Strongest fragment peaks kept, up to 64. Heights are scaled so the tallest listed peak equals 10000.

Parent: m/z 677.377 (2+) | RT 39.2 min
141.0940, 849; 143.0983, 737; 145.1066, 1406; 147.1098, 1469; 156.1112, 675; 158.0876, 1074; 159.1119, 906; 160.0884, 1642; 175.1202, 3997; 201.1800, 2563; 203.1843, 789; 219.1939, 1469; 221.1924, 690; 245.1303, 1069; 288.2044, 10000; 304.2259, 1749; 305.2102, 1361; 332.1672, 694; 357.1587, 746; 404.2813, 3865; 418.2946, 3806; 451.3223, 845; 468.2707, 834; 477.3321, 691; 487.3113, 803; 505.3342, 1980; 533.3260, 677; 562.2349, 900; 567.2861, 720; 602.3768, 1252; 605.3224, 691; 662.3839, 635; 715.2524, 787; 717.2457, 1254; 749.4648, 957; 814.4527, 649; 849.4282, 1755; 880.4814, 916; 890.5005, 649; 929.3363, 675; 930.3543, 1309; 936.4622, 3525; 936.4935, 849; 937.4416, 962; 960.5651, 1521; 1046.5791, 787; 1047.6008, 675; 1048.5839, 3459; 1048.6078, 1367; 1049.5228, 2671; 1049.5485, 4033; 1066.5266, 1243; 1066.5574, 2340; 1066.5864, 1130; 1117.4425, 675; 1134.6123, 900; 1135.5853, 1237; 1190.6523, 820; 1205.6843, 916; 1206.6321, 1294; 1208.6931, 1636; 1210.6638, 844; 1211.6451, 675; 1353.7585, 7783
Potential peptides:
* [iTRAQ8plex]-LSPFMADIR 0.99
Modifications: an iTRAQ 8-plex tag on the N-terminus; Intensity explained: 40%; Bond coverage: 7 of 8; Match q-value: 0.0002; Protein match: Filamin-A (Flna, Q8BTM8); Organism: Mus musculus; Residues the ladder does not order: A6-D7
Peak identities: {"288.2044": "y2", "1353.7585": "precursor", "175.1202": "y1", "418.2946": "b1", "936.4622": "y8", "1066.5574": "b7", "505.3342": "b2", "849.4282": "y7", "602.3768": "b3", "749.4648": "b4", "880.4814": "b5", "562.2349": "internal PFMAD", "487.3113": "b2-18", "477.3321": "a2"}

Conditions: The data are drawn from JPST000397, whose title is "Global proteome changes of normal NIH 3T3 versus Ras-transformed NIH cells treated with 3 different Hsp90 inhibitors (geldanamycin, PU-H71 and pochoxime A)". The material is from Mus musculus. Recorded for this sample: material: cultured fibroblast cells; time: 24 h treatment; medium: DMEM with 10% fetal bovine serum; mixed in run: normal NIH-3T3 and Ras-transformed NIH-3T3 cells treated with vehicle (DMSO), geldanamycin, PU-H71 or pochoxime A. Proteins were proteolysed with trypsin. Recorded on TripleTOF 5600.